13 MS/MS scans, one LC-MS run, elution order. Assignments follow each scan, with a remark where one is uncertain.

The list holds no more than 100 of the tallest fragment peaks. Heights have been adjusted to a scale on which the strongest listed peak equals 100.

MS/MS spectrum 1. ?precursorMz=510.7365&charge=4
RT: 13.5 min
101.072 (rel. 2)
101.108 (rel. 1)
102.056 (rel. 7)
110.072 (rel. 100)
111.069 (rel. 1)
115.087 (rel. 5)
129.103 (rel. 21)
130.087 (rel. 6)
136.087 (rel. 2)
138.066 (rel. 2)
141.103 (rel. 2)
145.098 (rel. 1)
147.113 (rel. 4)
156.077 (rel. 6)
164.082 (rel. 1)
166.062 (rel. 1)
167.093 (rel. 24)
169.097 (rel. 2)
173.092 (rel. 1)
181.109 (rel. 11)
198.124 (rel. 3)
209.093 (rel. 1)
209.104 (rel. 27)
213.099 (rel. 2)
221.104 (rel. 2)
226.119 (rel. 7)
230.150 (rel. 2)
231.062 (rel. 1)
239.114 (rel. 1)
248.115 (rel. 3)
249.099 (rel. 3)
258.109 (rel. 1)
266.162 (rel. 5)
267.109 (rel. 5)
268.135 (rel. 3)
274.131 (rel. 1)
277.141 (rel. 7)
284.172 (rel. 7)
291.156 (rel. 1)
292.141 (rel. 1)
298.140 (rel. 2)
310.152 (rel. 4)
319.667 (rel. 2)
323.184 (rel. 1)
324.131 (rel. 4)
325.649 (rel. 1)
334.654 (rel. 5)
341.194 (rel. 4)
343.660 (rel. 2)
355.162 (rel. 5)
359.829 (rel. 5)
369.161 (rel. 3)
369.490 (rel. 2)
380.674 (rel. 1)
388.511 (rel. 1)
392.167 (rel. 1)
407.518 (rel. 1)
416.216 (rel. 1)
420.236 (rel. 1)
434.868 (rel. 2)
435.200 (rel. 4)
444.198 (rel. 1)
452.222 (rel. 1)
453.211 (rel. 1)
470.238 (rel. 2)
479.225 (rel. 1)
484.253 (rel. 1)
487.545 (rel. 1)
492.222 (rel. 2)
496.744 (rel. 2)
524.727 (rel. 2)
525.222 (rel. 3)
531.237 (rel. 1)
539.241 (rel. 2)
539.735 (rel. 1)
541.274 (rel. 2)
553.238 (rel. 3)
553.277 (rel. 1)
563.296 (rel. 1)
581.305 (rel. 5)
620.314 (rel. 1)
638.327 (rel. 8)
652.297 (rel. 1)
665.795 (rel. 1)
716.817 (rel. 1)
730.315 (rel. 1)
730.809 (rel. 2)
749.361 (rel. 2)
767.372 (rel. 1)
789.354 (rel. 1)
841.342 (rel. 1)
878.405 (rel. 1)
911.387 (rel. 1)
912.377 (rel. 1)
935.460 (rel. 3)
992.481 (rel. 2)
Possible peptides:
* HATKDDNEHPQEPAEH(cam)K | 50%
* HATKDDNEHPQEPAE(cam)HK | 20%
* anything else | 30%
Positional isomers that this scan does not fully resolve.
Peak assignments, assuming the first:
101.072,imm. Q
101.108,imm. K
102.056,imm. E
110.072,imm. H
129.103,y1-18
130.087,y1-17
141.103,int(PA-28)
145.098,int(AT-28)
147.113,y1
169.097,int(PA)
173.092,int(AT)
181.109,a2
198.124,int(PQ-28)
209.104,b2
226.119,int(PQ)
230.150,int(TK)
231.062,int(DD)
239.114,int(EH-28)
249.099,int(EH-18)
258.109,int(QE)
267.109,int(EH)
268.135,b5-18^2+
277.141,b5^2+
292.141,b3-18
298.140,int(EPA)
310.152,b3
319.667,y5^2+
323.184,y2-18
324.131,int(EH(cam))
325.649,b6-18^2+
334.654,b6^2+
341.194,y2
355.162,int(PQE)
416.216,int(ATKD)
420.236,b4-18
452.222,y3-18
453.211,y3-17
470.238,y3
492.222,int(EHPQ)
496.744,y8^2+
524.727,b9^2+
541.274,y4
553.277,b5
620.314,y5-18
638.327,y5
652.297,int(PQEPAE)
749.361,y6-18
767.372,y6
878.405,y7-17
911.387,b8
992.481,y8

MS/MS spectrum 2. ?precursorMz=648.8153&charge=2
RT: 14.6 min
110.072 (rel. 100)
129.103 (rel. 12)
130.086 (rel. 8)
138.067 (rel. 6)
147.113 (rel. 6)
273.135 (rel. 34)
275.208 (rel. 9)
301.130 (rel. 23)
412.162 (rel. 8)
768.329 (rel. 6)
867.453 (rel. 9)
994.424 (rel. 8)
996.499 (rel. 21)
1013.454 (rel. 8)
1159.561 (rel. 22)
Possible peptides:
* HYEGSTVPEKK with a sodium ion in place of a proton (+21.982 Da) (unlocalised) | 90%
Protein match: Haptoglobin (LOC100067869, F6XWM5)
Taxon: Equus caballus
Peak assignments:
110.072,imm. H
129.103,y1-18
130.086,y1-17
147.113,y1
273.135,a2
275.208,y2
301.130,b2
412.162,b3-18
867.453,y8
996.499,y9
1159.561,y10

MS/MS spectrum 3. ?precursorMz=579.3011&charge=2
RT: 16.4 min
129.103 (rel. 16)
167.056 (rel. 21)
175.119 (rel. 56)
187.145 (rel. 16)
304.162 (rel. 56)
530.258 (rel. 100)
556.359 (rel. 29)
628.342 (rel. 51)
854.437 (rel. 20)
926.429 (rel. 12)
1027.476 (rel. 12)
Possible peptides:
* GKTGDAGPLGER | 35%
* anything else | 65%
Peak assignments:
175.119,y1
304.162,y2
530.258,b6
628.342,y6
854.437,b10

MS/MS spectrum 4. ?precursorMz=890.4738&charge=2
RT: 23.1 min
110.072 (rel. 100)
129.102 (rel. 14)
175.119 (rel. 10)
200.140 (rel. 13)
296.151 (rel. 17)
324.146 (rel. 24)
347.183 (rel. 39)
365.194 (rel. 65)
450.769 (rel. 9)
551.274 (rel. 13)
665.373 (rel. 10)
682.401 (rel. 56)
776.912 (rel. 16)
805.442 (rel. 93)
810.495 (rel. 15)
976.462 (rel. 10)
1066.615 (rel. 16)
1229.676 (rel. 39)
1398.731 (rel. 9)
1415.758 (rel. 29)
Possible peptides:
* NLHWYQQKPGQRPK | 90%
Share of listed intensity explained: 80%
Protein match: Ig-like domain-containing protein (F6TED1)
Taxon: Equus caballus
Peptide ends: one end was not made by the enzyme
Peak assignments:
110.072,imm. H
129.102,y1-18
200.140,a2
296.151,int(HW-28)
324.146,int(HW)
347.183,b3-18
365.194,b3
551.274,b4
665.373,y6-17
682.401,y6
776.912,y12^2+
810.495,y7
1066.615,y9
1229.676,y10
1398.731,y11-17
1415.758,y11

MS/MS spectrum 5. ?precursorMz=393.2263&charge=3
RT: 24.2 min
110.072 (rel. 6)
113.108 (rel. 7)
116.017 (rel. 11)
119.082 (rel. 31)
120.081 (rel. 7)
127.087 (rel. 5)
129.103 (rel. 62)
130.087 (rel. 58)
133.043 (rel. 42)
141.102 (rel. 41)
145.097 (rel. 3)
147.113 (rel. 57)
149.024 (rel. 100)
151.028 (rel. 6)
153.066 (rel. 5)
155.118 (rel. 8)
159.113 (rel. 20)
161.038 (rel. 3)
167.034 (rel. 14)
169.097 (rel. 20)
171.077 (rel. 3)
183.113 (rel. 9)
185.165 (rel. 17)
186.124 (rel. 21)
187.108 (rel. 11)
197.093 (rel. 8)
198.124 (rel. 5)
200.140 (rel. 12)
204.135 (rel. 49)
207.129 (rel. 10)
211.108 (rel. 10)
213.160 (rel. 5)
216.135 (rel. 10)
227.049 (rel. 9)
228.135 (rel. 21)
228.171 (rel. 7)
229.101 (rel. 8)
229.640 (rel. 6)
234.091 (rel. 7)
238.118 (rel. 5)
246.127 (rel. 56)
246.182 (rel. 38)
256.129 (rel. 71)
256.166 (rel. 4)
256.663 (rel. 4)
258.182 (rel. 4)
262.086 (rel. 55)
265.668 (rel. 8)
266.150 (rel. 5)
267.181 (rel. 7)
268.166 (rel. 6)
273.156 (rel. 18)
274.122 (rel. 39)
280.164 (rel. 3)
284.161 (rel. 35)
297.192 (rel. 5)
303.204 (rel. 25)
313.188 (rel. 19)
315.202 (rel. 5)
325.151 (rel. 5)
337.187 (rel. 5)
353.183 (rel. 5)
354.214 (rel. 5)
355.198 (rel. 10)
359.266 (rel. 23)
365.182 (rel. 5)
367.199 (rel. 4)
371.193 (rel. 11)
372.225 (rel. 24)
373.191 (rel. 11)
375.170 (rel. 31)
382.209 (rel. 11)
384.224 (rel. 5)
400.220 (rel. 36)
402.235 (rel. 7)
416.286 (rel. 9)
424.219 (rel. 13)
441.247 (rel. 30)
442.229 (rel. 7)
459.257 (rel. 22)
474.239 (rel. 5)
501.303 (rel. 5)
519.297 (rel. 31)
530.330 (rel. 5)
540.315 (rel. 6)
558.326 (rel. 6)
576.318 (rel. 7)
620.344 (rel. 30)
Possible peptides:
* (cam)-SKVSVTC(cam)LVK | 50%
* SK(cam)VSVTC(cam)LVK | 20%
* anything else | 30%
Positional isomers that this scan does not fully resolve.
Peak assignments, assuming the first:
129.103,y1-18
130.087,y1-17
133.043,imm. C(cam)
147.113,y1
228.171,y2-18
246.182,y2
256.129,b2-17
273.156,b2
297.192,int(KVS-18)
315.202,int(KVS)
354.214,b3-18
355.198,b3-17
359.266,y3
372.225,b3
373.191,int(C(cam)LV)
375.170,int(TC(cam)L)
441.247,b4-18
442.229,b4-17
459.257,b4
474.239,int(VTC(cam)L)
519.297,y4
530.330,a5
540.315,b5-18
558.326,b5
620.344,y5

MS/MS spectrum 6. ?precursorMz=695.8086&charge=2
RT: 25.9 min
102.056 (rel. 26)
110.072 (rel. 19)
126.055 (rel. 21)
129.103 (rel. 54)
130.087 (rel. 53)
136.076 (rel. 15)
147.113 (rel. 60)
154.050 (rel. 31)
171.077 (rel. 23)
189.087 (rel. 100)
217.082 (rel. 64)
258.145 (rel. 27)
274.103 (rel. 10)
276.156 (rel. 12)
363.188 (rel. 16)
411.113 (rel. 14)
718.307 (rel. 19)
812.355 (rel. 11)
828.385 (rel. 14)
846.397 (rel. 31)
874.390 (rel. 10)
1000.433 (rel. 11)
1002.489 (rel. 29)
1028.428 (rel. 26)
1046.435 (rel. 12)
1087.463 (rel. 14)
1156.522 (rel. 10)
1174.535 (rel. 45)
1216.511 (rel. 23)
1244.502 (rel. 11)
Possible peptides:
* SEGDGVYALNSEK with a sodium ion in place of a proton (+21.982 Da); the site is not settled | 90%
Protein match: Haptoglobin (LOC100067869, F6XWM5)
Taxon: Equus caballus
Peak assignments:
102.056,imm. E
129.103,y1-18
130.087,y1-17
136.076,imm. Y
147.113,y1
189.087,a2
217.082,b2
258.145,y2-18
274.103,b3
276.156,y2
363.188,y3
411.113,b4
1000.433,a10
1028.428,b10
1156.522,y11-18
1174.535,y11
1216.511,a12
1244.502,b12

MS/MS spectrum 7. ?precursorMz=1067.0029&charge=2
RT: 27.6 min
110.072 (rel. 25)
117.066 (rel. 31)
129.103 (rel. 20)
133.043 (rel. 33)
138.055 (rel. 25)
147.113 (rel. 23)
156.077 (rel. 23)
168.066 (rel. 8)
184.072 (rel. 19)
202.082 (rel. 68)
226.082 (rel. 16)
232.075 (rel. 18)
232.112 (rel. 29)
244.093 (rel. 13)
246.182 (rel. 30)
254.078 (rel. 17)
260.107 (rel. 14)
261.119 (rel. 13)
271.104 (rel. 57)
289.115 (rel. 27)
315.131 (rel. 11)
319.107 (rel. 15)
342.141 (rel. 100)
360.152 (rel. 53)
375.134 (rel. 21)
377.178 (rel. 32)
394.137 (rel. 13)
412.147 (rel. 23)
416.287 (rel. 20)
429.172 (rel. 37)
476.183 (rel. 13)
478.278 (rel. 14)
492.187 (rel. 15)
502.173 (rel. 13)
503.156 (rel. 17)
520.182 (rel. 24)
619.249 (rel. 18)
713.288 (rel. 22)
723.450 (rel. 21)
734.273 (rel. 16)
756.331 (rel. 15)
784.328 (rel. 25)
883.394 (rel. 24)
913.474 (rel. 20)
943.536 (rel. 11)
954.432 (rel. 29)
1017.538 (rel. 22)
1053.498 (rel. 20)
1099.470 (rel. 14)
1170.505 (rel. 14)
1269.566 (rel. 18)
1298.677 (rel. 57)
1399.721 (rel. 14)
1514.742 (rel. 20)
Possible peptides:
* (cam)-SGSAC(cam)VDTPEEGYHAVAVVK | 75%
* anything else | 25%
Peak assignments:
110.072,imm. H
117.066,a1
129.103,y1-18
133.043,imm. C(cam)
147.113,y1
184.072,b2-18
202.082,b2
232.075,int(AC(cam))
232.112,int(C(cam)V-28)
246.182,y2
260.107,int(C(cam)V)
261.119,a3
271.104,b3-18
289.115,b3
319.107,int(SAC(cam))
342.141,b4-18
360.152,b4
375.134,int(C(cam)VD)
416.287,y4
476.183,int(C(cam)VDT)
492.187,a5
502.173,b5-18
520.182,b5
619.249,b6
713.288,int(PEEGYH)
723.450,y7
734.273,b7
943.536,y9
1298.677,y12
1399.721,y13
1514.742,y14

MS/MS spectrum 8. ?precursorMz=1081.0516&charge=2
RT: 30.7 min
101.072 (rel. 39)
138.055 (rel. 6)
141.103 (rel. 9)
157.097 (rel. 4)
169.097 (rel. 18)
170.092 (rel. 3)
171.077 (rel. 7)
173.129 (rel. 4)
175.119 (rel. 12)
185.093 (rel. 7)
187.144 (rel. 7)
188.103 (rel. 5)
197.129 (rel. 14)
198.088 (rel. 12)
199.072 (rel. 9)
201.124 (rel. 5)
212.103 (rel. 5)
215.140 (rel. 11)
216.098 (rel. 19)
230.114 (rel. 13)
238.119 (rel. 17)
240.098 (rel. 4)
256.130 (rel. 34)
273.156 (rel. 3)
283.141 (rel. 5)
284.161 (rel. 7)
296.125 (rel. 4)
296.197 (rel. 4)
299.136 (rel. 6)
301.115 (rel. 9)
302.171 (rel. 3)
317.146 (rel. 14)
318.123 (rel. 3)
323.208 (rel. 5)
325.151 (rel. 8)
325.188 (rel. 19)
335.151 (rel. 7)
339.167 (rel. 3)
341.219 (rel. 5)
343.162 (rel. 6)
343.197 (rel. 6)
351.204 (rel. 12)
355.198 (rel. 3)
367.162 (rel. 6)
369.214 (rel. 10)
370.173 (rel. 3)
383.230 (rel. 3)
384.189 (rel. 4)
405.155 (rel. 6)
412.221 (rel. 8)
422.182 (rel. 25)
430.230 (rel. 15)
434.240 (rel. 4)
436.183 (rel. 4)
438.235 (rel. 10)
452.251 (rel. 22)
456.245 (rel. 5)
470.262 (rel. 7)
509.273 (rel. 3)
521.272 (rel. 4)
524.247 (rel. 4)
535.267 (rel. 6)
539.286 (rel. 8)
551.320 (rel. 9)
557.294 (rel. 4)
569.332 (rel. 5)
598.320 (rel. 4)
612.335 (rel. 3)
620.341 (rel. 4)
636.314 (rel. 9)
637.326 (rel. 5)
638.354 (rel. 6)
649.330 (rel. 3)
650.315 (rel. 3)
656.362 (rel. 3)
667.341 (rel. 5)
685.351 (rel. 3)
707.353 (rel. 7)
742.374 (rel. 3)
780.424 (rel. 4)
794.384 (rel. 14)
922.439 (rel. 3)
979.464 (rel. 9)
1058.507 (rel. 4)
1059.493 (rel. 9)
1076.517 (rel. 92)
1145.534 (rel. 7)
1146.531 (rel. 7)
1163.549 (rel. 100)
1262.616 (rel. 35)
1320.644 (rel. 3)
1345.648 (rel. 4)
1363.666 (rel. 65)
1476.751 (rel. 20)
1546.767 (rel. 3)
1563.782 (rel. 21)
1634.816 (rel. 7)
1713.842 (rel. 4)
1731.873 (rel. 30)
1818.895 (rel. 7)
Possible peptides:
* LTQSPASLTVSPGQSATISC(cam)R | 99%
Share of listed intensity explained: 81%
Protein match: Ig-like domain-containing protein (F6TED1)
Taxon: Equus caballus
Peptide ends: one end was not made by the enzyme
Peak assignments:
101.072,imm. Q
141.103,int(PA-28)
157.097,int(SP-28)
169.097,int(PA)
173.129,int(SL-28)
175.119,y1
185.093,int(SP)
187.144,a2
188.103,int(QS-28)
197.129,b2-18
198.088,int(QS-18)
201.124,int(SL)
212.103,int(TQ-18)
215.140,b2
216.098,int(QS)
230.114,int(TQ)
238.119,int(SPA-18)
256.130,int(SPA)
283.141,int(PGQ)
284.161,int(VSP)
299.136,int(TQS-18)
302.171,int(SLT)
317.146,int(TQS)
318.123,y2-17
325.188,b3-18
335.151,y2
343.162,int(SPAS)
343.197,b3
369.214,int(PASL)
370.173,int(SPGQ)
384.189,int(QSPA)
405.155,y3-17
412.221,b4-18
422.182,y3
430.230,b4
470.262,int(PASLT)
509.273,b5-18
535.267,y4
569.332,int(PASLTV)
598.320,b6
636.314,y5
667.341,b7-18
685.351,b7
707.353,y6
780.424,b8-18
794.384,y7
922.439,y8
979.464,y9
1058.507,y10-18
1059.493,y10-17
1076.517,y10
1145.534,y11-18
1146.531,y11-17
1163.549,y11
1262.616,y12
1345.648,y13-18
1363.666,y13
1476.751,y14
1546.767,y15-17
1563.782,y15
1634.816,y16
1731.873,y17
1818.895,y18

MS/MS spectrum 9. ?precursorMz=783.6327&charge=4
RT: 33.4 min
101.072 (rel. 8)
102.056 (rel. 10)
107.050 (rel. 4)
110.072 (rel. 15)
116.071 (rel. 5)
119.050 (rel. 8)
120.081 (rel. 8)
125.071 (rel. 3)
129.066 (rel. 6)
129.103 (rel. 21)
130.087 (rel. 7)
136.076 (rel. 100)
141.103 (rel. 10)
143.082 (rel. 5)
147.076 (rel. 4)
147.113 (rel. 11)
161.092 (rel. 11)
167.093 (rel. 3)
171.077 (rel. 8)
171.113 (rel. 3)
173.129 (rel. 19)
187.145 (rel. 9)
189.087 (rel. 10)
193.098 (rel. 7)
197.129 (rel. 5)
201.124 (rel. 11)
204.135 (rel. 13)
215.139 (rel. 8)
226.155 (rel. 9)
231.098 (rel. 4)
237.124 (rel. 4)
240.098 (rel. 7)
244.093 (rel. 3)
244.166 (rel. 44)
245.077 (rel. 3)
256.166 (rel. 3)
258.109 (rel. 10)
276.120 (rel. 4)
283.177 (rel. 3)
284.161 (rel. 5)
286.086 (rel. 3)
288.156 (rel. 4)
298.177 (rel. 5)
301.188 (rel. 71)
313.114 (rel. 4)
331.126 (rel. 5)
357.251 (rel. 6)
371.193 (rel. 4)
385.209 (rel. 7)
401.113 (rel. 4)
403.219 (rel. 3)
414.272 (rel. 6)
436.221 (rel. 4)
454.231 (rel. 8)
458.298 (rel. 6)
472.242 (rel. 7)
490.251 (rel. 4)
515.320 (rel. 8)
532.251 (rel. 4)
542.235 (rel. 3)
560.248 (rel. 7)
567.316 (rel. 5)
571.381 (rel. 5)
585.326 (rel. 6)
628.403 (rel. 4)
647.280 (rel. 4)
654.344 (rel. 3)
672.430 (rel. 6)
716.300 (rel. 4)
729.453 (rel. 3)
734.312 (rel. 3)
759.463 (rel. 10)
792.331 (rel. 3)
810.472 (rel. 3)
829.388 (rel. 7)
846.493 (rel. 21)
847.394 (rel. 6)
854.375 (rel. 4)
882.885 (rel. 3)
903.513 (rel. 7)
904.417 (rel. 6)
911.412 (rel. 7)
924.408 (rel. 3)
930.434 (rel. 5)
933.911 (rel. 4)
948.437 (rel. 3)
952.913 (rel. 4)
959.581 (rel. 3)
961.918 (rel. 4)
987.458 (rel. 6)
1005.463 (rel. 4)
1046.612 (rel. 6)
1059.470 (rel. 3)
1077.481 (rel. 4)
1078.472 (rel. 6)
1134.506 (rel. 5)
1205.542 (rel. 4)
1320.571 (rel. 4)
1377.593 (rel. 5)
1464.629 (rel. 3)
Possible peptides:
* TSSFHSSLTEQD(cam)SKDNTYSLSSTLTLPK | 30%
* TSSFHSSLTEQDSK(cam)DNTYSLSSTLTLPK | 20%
* TSSFHSSLTEQDSKD(cam)NTYSLSSTLTLPK | 10%
* TSSFHSSLTE(cam)QDSKDNTYSLSSTLTLPK | 5%
* anything else | 35%
Positional isomers that this scan does not fully resolve.
Peak assignments, assuming the first:
101.072,imm. Q
102.056,imm. E
110.072,imm. H
120.081,imm. F
129.103,y1-18
130.087,y1-17
136.076,imm. Y
147.113,y1
161.092,a2
171.077,b2-18
173.129,int(SL-28)
187.145,int(LT-28)
189.087,b2
197.129,int(LT-18)
201.124,int(SL)
215.139,int(LT)
226.155,y2-18
231.098,int(TE)
244.166,y2
258.109,b3-18
276.120,b3
288.156,int(SSL)
313.114,int(DNT-18)
331.126,int(DNT)
357.251,y3
403.219,int(STLT)
458.298,y4
472.242,int(LTEQ)
532.251,a5
542.235,b5-18
560.248,b5
571.381,y5
647.280,b6
672.430,y6
716.300,b7-18
734.312,b7
759.463,y7
829.388,b8-18
846.493,y8
847.394,b8
854.375,b15^2+
930.434,b9-18
948.437,b9
952.913,b17-18^2+
959.581,y9
961.918,b17^2+
1046.612,y10
1059.470,b10-18
1077.481,b10
1134.506,b20-18^2+
1205.542,b11
1377.593,b12
1464.629,b13

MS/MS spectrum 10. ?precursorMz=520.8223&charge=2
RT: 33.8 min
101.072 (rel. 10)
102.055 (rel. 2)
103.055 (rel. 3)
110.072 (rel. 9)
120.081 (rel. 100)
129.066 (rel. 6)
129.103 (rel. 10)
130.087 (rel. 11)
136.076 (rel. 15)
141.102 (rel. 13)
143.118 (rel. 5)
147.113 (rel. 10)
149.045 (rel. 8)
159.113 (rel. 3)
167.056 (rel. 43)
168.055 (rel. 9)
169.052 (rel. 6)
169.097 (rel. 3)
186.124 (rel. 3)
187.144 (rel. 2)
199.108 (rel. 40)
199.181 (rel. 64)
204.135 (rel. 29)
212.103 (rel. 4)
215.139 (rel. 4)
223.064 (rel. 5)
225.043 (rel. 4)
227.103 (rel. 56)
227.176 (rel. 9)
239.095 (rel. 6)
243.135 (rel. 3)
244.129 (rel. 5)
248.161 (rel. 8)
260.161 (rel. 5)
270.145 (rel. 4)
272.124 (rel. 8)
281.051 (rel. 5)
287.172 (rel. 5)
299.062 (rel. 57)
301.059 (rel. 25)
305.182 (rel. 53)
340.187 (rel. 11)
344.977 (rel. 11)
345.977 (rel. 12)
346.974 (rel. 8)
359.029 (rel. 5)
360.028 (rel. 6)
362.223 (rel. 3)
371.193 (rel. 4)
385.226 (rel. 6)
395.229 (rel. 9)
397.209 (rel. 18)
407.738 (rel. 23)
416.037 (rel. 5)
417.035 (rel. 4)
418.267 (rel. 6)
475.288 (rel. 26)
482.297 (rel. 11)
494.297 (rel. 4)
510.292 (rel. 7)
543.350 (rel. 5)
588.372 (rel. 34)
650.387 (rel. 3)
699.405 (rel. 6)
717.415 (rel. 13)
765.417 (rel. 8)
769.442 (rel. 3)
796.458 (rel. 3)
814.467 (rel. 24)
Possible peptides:
* ILPELGITK(cam) | 40%
* anything else | 60%
Peak assignments:
102.055,imm. E
186.124,y1-18
199.181,a2
204.135,y1
227.176,b2
287.172,y2-18
305.182,y2
340.187,int(LPE)
397.209,int(PELG)
407.738,y7^2+
418.267,y3
475.288,y4
510.292,int(PELGI)
588.372,y5
699.405,y6-18
717.415,y6
796.458,y7-18
814.467,y7

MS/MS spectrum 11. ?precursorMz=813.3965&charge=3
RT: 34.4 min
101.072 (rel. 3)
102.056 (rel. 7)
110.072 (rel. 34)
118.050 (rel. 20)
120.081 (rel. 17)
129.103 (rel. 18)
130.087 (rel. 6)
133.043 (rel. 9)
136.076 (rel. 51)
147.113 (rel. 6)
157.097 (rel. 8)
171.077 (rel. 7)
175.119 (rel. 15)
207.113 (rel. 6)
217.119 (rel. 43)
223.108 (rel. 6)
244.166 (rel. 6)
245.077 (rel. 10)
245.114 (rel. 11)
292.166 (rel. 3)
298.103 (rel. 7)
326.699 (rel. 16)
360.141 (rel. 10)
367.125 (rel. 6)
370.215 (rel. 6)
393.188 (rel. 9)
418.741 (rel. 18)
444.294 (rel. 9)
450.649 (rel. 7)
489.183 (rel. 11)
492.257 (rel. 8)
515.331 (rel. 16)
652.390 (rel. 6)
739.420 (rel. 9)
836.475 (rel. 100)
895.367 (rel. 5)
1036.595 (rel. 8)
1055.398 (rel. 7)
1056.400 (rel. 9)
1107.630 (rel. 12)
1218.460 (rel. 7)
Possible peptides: unidentified

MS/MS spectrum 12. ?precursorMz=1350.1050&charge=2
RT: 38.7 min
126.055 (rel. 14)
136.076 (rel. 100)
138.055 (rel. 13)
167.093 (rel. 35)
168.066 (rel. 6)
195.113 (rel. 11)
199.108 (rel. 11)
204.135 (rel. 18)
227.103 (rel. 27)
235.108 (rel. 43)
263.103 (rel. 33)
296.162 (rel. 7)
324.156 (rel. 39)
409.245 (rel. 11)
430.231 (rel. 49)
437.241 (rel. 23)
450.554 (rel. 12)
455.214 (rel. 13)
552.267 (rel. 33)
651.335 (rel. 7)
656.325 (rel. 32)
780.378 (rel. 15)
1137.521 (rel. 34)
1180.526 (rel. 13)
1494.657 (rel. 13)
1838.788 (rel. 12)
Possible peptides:
* DFYPPEIDVEWQSNEH(cam)PEPEGK | 30%
* DFYPPEIDVEWQSNE(cam)HPEPEGK | 10%
* anything else | 60%
Positional isomers that this scan does not fully resolve.
Peak assignments, assuming the first:
136.076,imm. Y
195.113,int(PP)
199.108,int(PE-28)
204.135,y2
227.103,int(PE)
235.108,a2
263.103,b2
324.156,int(PPE)
430.231,y4
437.241,int(PPEI)
455.214,int(PEID)
552.267,int(PPEID)
651.335,int(PPEIDV)
656.325,y6
1137.521,y19^2+
1180.526,y10
1494.657,y12

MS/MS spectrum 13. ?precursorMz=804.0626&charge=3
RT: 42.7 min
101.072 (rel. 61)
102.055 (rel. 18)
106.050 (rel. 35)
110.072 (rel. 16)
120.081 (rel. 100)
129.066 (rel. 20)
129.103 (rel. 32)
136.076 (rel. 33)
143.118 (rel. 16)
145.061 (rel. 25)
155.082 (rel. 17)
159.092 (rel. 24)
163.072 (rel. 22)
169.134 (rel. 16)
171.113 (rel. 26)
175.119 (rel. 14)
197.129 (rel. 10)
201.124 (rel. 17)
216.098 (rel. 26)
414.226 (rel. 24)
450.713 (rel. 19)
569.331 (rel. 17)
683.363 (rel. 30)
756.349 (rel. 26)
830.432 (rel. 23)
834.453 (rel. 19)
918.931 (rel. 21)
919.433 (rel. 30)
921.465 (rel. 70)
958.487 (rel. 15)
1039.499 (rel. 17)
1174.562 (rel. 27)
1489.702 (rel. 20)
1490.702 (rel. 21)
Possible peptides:
* AWRPTAFQSELSDPVELQVAGS + a sodium ion in place of a proton (+21.982 Da) (site open) | 40%
* anything else | 60%
Peak assignments:
101.072,imm. Q
102.055,imm. E
106.050,y1
120.081,imm. F
129.066,int(AG)
143.118,int(VA-28)
145.061,y2-18
159.092,imm. W
163.072,y2
169.134,int(PV-28)
171.113,int(VA)
197.129,int(PV)
201.124,int(LS)
216.098,y3-18
414.226,b3
683.363,b6
830.432,b7
918.931,b16^2+
919.433,b16^2+ 13C
921.465,y9
958.487,b8
1039.499,b18^2+
1174.562,b10
1489.702,b13
1490.702,b13 13C

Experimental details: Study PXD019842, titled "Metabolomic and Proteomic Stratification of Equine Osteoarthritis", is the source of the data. Sample organism: Equus caballus. Conditions of this sample: material: synovial fluid; extract: native (no depletion). Digestion of the proteins employed trypsin. Instrument of acquisition: Q Exactive.